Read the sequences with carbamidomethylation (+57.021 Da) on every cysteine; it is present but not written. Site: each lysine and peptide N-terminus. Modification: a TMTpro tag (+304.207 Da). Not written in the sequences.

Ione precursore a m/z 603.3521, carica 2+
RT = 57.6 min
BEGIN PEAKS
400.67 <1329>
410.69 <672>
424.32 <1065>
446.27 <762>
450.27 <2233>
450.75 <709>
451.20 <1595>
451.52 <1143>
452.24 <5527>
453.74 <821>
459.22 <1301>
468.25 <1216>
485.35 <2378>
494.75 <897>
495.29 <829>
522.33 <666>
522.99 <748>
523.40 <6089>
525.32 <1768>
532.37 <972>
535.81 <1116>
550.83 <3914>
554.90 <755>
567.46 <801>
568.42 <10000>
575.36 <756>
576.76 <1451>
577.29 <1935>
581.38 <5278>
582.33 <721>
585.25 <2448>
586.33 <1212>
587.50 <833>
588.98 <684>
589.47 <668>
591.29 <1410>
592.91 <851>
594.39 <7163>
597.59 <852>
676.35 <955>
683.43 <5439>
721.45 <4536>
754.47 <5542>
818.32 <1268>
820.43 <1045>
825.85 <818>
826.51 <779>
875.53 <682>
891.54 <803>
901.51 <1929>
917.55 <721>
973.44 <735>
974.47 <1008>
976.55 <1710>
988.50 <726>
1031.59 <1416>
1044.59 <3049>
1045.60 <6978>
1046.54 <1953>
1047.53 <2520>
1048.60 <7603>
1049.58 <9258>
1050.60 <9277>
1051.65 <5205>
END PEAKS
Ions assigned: 485.35 = y5 | 586.33 = y6 | 683.43 = y7 | 754.47 = y8 | 452.24 = b1 | 523.40 = b2 | 721.45 = b4 | 875.53 = b6 | 974.47 = b7 | 1031.59 = b8 | 468.25 = y5-NH3 | 424.32 = a1 | 495.29 = a2 | 594.39 = prec-H2O²⁺
Putative peptide: FAPTPGVGR - 99%
Calculated mass: 1204.6889 Da | Cleavages seen: 7 of 8 | Specificity: one end was not made by the enzyme | Residues the ladder does not order: P5-G6

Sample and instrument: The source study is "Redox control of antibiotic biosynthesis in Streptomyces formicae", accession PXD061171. Source organism: Streptomyces formicae. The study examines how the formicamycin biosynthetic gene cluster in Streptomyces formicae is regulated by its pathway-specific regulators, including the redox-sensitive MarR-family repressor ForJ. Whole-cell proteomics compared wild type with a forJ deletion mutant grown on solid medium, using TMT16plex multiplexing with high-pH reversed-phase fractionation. The digestion used trypsin. Recorded with CID fragmentation (instrument: Orbitrap Eclipse). Fragments were measured at unit resolution, so match them within 0.5 m/z.